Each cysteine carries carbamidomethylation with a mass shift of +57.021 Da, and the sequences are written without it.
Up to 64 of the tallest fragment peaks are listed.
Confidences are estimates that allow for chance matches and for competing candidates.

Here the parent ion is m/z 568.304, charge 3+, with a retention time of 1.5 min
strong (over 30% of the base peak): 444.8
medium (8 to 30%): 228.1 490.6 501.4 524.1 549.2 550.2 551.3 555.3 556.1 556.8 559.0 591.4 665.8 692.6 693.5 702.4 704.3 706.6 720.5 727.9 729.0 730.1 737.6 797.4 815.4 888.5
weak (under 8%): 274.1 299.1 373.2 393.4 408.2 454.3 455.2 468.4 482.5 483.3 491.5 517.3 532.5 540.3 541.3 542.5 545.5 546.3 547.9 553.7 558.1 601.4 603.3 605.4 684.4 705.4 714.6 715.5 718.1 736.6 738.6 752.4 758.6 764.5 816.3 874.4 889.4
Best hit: GESVESLIPEAFAVVR (0.99)
Mods: none; Formula: C76H123N19O25; Matched intensity: 38%; Backbone bonds with an ion: 5 of 15; Neutral mass: 1701.890 Da
Interpreted peaks: 591.4 -> y5 | 888.5 -> y8 | 444.8 -> y8++ | 501.4 -> y9++ | 558.1 -> y10++ | 601.4 -> y11++ | 702.4 -> b7 | 815.4 -> b8 | 556.8 -> b11++ | 684.4 -> b7-H2O | 797.4 -> b8-H2O | 665.8 -> b13++ or y12++ | 706.6 -> b14-H2O++ or y13-H2O++ | 816.3 -> b8 isotope | 889.4 -> y8 isotope

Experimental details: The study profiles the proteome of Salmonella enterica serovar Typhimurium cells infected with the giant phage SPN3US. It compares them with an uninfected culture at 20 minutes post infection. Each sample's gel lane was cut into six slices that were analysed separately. Digestion was done with trypsin. The spectra were recorded on LTQ Orbitrap Velos. MS2 resolution: low (0.5 m/z tolerance).